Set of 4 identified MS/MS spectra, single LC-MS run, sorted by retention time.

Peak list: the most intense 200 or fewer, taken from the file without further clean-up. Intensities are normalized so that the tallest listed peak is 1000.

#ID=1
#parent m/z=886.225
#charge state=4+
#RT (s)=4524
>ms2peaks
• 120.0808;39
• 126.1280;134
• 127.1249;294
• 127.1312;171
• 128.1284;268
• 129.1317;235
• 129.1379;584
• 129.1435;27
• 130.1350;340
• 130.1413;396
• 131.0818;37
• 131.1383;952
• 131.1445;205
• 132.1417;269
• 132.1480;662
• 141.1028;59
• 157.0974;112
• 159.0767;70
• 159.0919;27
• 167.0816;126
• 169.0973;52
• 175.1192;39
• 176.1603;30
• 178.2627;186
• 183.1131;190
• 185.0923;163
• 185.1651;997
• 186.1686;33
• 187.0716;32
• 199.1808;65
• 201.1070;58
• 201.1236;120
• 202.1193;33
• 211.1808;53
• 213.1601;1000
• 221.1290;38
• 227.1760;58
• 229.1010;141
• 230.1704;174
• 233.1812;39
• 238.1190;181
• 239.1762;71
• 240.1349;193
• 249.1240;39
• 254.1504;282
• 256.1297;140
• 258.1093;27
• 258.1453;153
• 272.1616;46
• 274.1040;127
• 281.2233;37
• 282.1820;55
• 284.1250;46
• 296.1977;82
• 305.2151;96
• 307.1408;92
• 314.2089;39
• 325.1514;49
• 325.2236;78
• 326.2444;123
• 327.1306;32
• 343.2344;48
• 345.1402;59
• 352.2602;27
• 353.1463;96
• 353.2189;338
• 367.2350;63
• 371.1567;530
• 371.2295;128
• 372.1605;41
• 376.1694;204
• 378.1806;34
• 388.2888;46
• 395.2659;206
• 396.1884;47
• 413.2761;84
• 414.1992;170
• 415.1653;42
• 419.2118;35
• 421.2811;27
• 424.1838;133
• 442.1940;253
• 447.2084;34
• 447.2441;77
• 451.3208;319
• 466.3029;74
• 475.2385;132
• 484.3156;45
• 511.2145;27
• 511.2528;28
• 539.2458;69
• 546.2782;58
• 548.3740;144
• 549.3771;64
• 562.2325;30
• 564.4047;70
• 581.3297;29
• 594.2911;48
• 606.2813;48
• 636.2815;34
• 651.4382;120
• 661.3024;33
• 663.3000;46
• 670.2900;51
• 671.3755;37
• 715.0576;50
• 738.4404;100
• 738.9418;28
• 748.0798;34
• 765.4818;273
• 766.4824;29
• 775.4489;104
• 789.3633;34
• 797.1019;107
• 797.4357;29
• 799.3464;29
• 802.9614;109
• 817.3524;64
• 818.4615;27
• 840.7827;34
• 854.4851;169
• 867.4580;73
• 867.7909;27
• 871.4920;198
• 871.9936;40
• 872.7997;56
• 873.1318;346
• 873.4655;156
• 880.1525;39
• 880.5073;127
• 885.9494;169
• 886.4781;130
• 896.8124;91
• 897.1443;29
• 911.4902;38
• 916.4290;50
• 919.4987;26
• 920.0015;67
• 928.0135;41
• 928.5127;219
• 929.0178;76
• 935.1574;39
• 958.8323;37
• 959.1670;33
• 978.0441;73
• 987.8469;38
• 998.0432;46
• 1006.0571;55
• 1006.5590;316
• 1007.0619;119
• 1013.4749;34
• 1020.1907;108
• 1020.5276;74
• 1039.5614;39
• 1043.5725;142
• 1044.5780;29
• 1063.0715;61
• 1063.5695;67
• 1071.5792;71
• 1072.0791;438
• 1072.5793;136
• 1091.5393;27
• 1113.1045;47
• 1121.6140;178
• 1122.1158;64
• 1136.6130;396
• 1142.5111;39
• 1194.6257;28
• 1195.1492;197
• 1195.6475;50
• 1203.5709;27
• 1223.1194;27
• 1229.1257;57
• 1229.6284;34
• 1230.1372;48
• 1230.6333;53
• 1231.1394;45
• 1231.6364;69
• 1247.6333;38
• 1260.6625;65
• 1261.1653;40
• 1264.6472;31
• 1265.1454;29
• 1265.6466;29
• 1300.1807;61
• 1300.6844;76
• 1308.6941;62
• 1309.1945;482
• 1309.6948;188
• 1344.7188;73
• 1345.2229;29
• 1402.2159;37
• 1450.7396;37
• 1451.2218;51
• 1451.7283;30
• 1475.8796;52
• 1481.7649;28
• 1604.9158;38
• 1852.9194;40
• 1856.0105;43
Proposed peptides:
1. VIISAPSADAPMFVMGVNHEK(+304.21)YDNSLK(+304.21) | 99%
Peak annotations: 213.1601 b2, 185.1651 a2, 131.1383 reporter, 132.1480 reporter, 129.1379 reporter, 371.1567 PSAD internal, 1309.1945 y17++, 1072.0791 y13++, 130.1413 reporter, 873.1318 y17+++, 130.1350 reporter, 451.3208 y1, 1006.5590 y12++, 127.1249 reporter, 254.1504 ISA-H2O internal, 765.4818 y4, 132.1417 reporter, 128.1284 reporter, 442.1940 PSADA internal, 129.1317 reporter, 928.5127 y10++, 395.2659 b4-H2O, 131.1445 reporter, 376.1694 PMF internal, 871.4920 y9++, 1195.1492 y15++, 183.1131 IS-H2O internal, 1309.6948 y17++ isotope, 238.1190 SAP-H2O internal, 1121.6140 y14++, 127.1312 reporter, 185.0923 PS internal, 873.4655 y17+++ isotope, 1043.5725 y6, 229.1010 PM internal, 256.1297 SAP internal, 1072.5793 y13++ isotope, 126.1280 reporter, 475.2385 PMFV internal, 274.1040 SAD internal, 880.5073 y5, 167.0816 PS-H2O internal, 326.2444 b3, 201.1236 IS internal, 651.4382 y3, 1007.0619 y12++ isotope, 157.0974 GV internal, 802.9614 y8++, 1020.1907 y22+++, 797.1019 y15+++, 738.4404 y7++, 305.2151 tag ion, 896.8124 y18+++, 413.2761 b4, 296.1977 IIS-H2O internal, 929.0178 y10++ isotope, 1300.6844 y17-H2O++ isotope, 466.3029 b5-H2O, 1020.5276 y22+++ isotope, 978.0441 y11++, 1344.7188 y18++, 159.0767 SA internal, 564.4047 y2, 539.2458 PSADAP internal, 1063.5695 y13-H2O++ isotope, 920.0015 y10-NH3++, 199.1808 II-CO internal, 1260.6625 y16++, 1122.1158 y14++ isotope, 1300.1807 y17-H2O++, 1063.0715 y13-H2O++, 345.1402 SADA internal, 141.1028 AP-CO internal, 227.1760 II internal, 201.1070 PM-CO internal, 1475.8796 y7, 169.0973 AP internal, 715.0576 y13+++, 1195.6475 y15++ isotope, 606.2813 PMFVM internal, 1113.1045 y14-NH3++, 272.1616 ISA internal, 284.1250 DAP internal, 998.0432 y12-NH3++, 663.3000 PMFVMG internal, 484.3156 b5, 1856.0105 y10, 415.1653 DAPM internal, 372.1605 PSAD internal isotope, 1261.1653 y16++ isotope, 871.9936 y9++ isotope, 935.1574 y19+++, 314.2089 IIS internal, 120.0808 imm. F, 987.8469 y21+++, 1604.9158 y8, 958.8323 y20+++, 131.0818 SA-CO internal, 671.3755 y12+++, 1402.2159 y19++, 748.0798 y14+++, 840.7827 y16+++, 447.2084 APMF internal, 186.1686 a2 isotope, 959.1670 y20+++ isotope, 187.0716 AD internal, 581.3297 y9+++, 1345.2229 y18++ isotope, 766.4824 y4 isotope, 897.1443 y18+++ isotope, 797.4357 y15+++ isotope, 1044.5780 y6 isotope, 738.9418 y7++ isotope, 258.1093 ADA internal, 129.1435 reporter

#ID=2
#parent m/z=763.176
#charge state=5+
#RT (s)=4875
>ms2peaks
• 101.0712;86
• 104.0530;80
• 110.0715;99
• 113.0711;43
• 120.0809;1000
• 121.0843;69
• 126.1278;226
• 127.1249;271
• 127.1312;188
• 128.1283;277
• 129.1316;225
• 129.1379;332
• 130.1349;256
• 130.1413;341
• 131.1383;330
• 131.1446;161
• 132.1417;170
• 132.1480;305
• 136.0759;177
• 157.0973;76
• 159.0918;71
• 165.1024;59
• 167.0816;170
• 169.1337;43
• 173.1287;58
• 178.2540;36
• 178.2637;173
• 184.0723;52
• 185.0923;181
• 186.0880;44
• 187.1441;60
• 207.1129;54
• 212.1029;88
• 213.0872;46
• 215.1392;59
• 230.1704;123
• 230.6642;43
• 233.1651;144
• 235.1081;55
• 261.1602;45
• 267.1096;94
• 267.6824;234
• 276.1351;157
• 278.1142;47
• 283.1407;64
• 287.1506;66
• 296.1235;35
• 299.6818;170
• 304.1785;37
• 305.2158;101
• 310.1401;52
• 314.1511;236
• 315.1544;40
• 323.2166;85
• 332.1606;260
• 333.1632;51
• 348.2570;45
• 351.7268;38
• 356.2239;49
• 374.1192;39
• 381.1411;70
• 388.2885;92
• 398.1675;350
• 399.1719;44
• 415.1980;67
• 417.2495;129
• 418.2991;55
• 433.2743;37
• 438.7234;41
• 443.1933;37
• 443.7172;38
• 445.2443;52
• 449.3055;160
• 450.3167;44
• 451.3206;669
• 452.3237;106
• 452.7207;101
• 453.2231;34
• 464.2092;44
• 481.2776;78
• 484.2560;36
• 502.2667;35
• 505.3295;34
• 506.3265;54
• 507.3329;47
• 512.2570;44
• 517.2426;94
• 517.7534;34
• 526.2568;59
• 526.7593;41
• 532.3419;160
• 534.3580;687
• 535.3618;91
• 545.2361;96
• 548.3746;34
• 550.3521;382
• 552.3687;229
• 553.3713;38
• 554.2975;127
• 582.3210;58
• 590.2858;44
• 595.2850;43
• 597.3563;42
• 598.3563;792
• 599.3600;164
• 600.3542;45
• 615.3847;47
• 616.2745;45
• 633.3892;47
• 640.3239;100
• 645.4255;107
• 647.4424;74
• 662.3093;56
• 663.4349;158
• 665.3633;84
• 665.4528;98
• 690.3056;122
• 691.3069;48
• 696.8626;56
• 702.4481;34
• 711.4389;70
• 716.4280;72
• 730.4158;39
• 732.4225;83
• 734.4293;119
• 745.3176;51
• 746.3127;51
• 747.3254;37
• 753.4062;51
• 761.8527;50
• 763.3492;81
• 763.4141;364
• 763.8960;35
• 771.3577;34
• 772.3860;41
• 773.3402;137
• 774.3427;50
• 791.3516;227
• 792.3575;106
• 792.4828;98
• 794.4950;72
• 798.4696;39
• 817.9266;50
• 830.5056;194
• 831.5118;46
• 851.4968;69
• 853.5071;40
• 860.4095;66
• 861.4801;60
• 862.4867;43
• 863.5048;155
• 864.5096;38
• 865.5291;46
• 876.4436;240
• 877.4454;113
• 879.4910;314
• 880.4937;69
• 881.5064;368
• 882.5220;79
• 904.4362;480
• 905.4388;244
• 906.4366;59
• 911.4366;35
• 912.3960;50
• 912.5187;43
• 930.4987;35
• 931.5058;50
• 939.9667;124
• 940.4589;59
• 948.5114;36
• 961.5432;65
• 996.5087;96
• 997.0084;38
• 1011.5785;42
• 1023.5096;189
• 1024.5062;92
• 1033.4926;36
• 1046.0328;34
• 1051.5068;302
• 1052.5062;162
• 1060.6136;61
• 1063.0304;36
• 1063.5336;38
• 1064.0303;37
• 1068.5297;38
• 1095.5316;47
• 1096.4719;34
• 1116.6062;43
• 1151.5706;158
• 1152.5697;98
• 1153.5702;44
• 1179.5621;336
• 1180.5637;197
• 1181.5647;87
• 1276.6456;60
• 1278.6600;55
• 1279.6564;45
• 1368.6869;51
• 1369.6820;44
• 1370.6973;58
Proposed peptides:
1. FRC(+57.02)PETLFQPSFIGMESAGIHETTYNSIM(+15.99)K(+304.21) | 90%
Peak annotations: 120.0809 imm. F, 598.3563 y2, 534.3580 y2-CH4SO, 451.3206 y1, 904.4362 b7, 130.1413 reporter, 1179.5621 b9, 129.1379 reporter, 131.1383 reporter, 132.1480 reporter, 1051.5068 b8, 128.1283 reporter, 127.1249 reporter, 332.1606 PSF internal, 130.1349 reporter, 905.4388 b7 isotope, 876.4436 a7, 314.1511 PSF-H2O internal, 267.6824 y2-CH4SO++, 791.3516 b6, 126.1278 reporter, 129.1316 reporter, 1180.5637 b9 isotope, 1023.5096 a8, 127.1312 reporter, 136.0759 imm. Y, 132.1417 reporter, 299.6818 y2++, 599.3600 y2 isotope, 1052.5062 b8 isotope, 131.1446 reporter, 1151.5706 y18++, 773.3402 b6-H2O, 690.3056 b5, 877.4454 a7 isotope, 792.3575 b6 isotope, 452.3237 y1 isotope, 452.7207 b7++, 305.2158 tag ion, 110.0715 imm. H, 1024.5062 a8 isotope, 535.3618 y2-CH4SO isotope, 1181.5647 b9 2nd isotope, 101.0712 imm. Q, 104.0530 imm. M, 647.4424 y3-CH4SO, 711.4389 y3, 121.0843 imm. F isotope, 287.1506 b2-NH3, 526.2568 b8++, 906.4366 b7 2nd isotope, 662.3093 a5, 445.2443 PSFI internal, 333.1632 PSF internal isotope, 774.3427 b6-H2O isotope, 356.2239 y3++, 691.3069 b5 isotope, 590.2858 b9++, 464.2092 b3, 912.5187 y5, 1011.5785 y6-CH4SO, 526.7593 b8++ isotope, 772.3860 y10++, 315.1544 PSF-H2O internal isotope, 798.4696 y4, 443.7172 b7-H2O++, 304.1785 b2, 1033.4926 b8-H2O, 502.2667 PSFIG internal, 453.2231 b7++ isotope

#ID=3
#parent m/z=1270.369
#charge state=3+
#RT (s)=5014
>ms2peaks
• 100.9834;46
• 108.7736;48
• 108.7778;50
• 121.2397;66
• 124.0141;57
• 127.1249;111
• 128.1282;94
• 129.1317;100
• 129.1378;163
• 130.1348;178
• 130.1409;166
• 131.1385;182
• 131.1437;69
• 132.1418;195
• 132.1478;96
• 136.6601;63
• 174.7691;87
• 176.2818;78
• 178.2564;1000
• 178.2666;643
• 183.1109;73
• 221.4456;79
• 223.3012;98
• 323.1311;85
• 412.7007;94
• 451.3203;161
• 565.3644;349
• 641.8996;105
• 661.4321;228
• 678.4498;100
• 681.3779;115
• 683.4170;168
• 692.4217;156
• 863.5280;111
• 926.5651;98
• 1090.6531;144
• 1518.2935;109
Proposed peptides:
1. (+304.21)-RTVPPAVTGVTFLSGGQSEEEASINLNAINK(+304.21) picked at isotope +1 | 90%
Peak annotations: 565.3644 y2, 661.4321 b3, 132.1418 reporter, 131.1385 reporter, 130.1348 reporter, 683.4170 b11-H2O++, 130.1409 reporter, 129.1378 reporter, 451.3203 y1, 692.4217 b11++, 1090.6531 y7, 127.1249 reporter, 863.5280 y5, 641.8996 b10++, 129.1317 reporter, 678.4498 y3, 926.5651 b6, 132.1478 reporter, 128.1282 reporter, 131.1437 reporter

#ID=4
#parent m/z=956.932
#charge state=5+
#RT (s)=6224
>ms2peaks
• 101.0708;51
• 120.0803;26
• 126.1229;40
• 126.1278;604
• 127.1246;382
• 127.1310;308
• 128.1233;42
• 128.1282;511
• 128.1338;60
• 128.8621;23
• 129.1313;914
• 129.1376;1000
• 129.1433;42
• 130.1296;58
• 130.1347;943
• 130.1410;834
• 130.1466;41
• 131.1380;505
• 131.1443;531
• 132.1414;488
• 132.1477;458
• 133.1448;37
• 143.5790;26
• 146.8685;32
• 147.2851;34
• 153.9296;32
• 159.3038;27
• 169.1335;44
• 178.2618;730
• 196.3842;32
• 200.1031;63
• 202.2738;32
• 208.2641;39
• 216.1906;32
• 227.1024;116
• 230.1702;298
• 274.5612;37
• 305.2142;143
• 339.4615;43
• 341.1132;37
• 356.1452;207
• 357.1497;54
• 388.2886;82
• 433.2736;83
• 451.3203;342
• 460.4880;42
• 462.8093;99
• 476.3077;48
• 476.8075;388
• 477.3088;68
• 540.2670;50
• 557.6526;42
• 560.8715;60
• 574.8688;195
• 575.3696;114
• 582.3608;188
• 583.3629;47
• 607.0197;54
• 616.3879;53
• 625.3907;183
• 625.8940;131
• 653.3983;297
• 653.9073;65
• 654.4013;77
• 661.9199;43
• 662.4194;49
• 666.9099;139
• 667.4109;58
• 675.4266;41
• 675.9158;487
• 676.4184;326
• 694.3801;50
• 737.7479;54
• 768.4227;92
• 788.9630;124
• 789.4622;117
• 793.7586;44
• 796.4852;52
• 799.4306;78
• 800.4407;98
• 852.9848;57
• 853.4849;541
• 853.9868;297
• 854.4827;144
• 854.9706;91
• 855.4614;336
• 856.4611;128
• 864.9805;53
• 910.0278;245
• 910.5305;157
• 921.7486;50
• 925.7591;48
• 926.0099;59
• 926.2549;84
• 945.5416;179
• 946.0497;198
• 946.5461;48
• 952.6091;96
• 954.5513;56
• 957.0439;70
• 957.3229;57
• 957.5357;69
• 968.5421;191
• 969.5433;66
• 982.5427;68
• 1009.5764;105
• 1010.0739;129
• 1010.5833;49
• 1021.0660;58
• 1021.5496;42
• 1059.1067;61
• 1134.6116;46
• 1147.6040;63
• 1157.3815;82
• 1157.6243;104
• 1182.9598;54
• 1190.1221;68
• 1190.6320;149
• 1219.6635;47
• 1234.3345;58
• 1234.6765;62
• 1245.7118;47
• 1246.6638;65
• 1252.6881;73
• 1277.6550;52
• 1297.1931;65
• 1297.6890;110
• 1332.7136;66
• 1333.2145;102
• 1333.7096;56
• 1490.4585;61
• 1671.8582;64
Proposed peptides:
1. (+304.21)-QSK(+304.21)PVTTPEEIAQVATISANGDK(+304.21)DIGNIISDAMK(+304.21) + a sodium ion in place of a proton (+21.982 Da) (site open) | 90%
Peak annotations: 129.1376 reporter, 130.1347 reporter, 129.1313 reporter, 130.1410 reporter, 126.1278 reporter, 853.4849 b10++, 131.1443 reporter, 128.1282 reporter, 131.1380 reporter, 132.1414 reporter, 675.9158 b7++, 132.1477 reporter, 476.8075 b3++, 127.1246 reporter, 451.3203 y1, 855.4614 y5, 676.4184 b7++ isotope, 127.1310 reporter, 853.9868 b10++ isotope, 653.3983 y3, 910.0278 b11++, 356.1452 PEE internal, 946.0497 b12++ isotope, 574.8688 b5++, 968.5421 y6, 582.3608 y2, 625.3907 b6++, 945.5416 b12++, 910.5305 b11++ isotope, 1190.6320 y17++ isotope, 854.4827 b10++ 2nd isotope, 305.2142 tag ion, 666.9099 b7-H2O++, 625.8940 b6++ isotope, 1010.0739 b13++ isotope, 856.4611 y5 isotope, 788.9630 b9++, 789.4622 b9++ isotope, 227.1024 PE internal, 575.3696 b5++ isotope, 1297.6890 y19++ isotope, 1009.5764 b13++, 1333.2145 y20++ isotope, 952.6091 b3, 768.4227 y4, 433.2736 b1, 654.4013 y3 isotope, 1252.6881 y9, 477.3088 b3++ isotope, 1190.1221 y17++, 1332.7136 y20++, 969.5433 y6 isotope, 1297.1931 y19++, 1246.6638 y18++, 200.1031 AQ internal, 1059.1067 b14++, 128.1338 reporter, 667.4109 b7-H2O++ isotope, 130.1296 reporter, 1333.7096 y20++ 2nd isotope, 357.1497 PEE internal isotope, 616.3879 b6-H2O++, 101.0708 imm. Q, 540.2670 PEEIA internal, 1010.5833 b13++ 2nd isotope, 946.5461 b12++ 2nd isotope, 583.3629 y2 isotope, 793.7586 y17+++, 129.1433 reporter, 128.1233 reporter, 130.1466 reporter, 126.1229 reporter, 133.1448 reporter

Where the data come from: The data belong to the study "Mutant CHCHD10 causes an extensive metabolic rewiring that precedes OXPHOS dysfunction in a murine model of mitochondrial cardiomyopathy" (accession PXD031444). The sample analysed here came from Mus musculus. Conditions of this sample: material: heart. Enzyme: trypsin. Acquisition details: instrument Orbitrap Fusion Lumos, fragmentation HCD.